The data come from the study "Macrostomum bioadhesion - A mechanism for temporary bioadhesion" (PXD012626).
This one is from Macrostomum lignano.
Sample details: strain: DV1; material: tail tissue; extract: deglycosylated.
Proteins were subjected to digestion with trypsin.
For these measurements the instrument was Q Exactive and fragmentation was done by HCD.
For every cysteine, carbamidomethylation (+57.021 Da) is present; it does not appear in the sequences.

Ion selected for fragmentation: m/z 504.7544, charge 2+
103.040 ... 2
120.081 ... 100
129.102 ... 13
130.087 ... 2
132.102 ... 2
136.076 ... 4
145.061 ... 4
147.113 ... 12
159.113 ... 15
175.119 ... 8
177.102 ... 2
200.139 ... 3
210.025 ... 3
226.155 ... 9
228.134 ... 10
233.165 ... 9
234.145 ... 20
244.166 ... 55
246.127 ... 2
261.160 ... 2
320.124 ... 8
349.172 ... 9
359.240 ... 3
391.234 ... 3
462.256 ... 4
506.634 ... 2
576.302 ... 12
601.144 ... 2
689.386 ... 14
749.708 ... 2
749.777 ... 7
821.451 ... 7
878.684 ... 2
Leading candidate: DGFLNLDSK
ID confidence: high, 99%
Modified residues: none
Molecular formula: C44H69N11O16
Calculated monoisotopic mass: 1007.4924 Da
Mass error: +1.9 ppm
Bonds covered: 6 of 8
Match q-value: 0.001
Stretches of unproven order: D1-F3
Labelled peaks: 120.081: immonium F, 234.145: y2, 689.386: y6, 129.102: y1-H2O, 147.113: y1, 576.302: y5, 228.134: internal-LN, 349.172: y3, 233.165: internal-FL-CO, 320.124: b3, 462.256: y4, 145.061: a2, 200.139: internal-LN-CO, 261.160: internal-FL, 130.087: y1-NH3